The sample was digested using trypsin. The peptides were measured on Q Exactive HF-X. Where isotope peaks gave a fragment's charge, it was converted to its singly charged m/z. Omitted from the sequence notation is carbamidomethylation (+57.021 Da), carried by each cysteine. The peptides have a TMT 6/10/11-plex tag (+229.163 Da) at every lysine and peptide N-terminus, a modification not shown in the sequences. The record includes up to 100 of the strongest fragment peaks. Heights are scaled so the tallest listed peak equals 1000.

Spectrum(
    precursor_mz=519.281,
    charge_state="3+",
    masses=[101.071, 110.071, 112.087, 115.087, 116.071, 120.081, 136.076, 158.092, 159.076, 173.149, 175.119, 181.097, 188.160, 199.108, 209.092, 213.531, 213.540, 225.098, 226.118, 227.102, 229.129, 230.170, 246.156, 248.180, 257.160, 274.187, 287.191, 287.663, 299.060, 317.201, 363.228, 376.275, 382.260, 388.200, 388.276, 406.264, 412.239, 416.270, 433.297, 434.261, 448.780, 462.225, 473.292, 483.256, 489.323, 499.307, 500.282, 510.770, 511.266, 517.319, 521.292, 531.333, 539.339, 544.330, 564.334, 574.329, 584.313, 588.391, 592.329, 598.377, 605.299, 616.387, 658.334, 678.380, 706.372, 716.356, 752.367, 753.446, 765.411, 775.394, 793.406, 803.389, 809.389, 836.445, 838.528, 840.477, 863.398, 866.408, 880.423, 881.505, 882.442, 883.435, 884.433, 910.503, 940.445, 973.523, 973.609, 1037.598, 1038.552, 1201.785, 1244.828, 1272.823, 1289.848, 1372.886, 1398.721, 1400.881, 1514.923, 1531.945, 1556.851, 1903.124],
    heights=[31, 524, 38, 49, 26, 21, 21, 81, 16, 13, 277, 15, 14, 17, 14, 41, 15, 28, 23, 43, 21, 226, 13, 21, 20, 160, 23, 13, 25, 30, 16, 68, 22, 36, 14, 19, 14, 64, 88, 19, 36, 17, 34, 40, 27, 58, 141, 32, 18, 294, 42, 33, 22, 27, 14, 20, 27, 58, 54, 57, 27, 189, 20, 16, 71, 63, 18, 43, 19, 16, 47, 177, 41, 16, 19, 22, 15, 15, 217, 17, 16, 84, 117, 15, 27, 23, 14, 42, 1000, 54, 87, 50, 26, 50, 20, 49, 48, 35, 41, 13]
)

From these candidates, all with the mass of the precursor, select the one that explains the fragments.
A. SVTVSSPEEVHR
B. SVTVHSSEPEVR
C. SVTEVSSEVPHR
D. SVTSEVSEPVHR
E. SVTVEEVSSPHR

The peptide is SVTVHSSEPEVR (B).

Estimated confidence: confident
Peak annotations:
110.071: immonium H
517.319: b3
175.119: y1
230.170: intact tag
616.387: b4
803.389: y7
274.187: y2
500.282: y4
158.092: y1-NH3
416.270: b2
716.356: y6
588.391: a4
499.307: b3-H2O
598.377: b4-H2O
227.102: int(EP)
753.446: b5
483.256: y4-NH3
112.087: immonium R-NH3
317.201: b1
225.098: int(HS)
940.445: y8
489.323: a3
840.477: b6
257.160: y2-NH3
199.108: int(EP-CO)
388.276: a2
209.092: int(EP-H2O)